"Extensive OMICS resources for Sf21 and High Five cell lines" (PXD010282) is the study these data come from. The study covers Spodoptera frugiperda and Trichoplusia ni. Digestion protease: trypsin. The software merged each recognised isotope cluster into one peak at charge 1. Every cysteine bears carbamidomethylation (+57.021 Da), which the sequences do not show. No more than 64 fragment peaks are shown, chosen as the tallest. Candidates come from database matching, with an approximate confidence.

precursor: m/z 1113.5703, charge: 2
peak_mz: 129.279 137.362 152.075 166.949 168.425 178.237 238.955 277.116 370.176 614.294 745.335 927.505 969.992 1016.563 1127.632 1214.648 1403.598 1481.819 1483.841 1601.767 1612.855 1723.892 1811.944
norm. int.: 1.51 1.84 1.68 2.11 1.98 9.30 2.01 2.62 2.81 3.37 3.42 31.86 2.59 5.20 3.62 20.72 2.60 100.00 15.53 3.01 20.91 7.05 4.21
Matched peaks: b(8) at 614.294, b(9) at 745.335, y(9) at 927.505, y(11) at 1127.632, y(12) at 1214.648, y(15) at 1481.819, y(16) at 1612.855, y(17)-NH3 at 1723.892, y(18) at 1811.944
Likeliest peptide: AGSGAAAQMPAVSSLPSPGIFGPR, fairly confident, 90%
PTMs: none
Calculated mass: 2225.1263 Da
Precursor mass error: -0.1 ppm
Share of listed intensity explained: 78%
Bond coverage: 6 of 23
Order not fixed by the main ion series: A1-A6, A7-Q8, P10-V12, S14-L15, P16-R24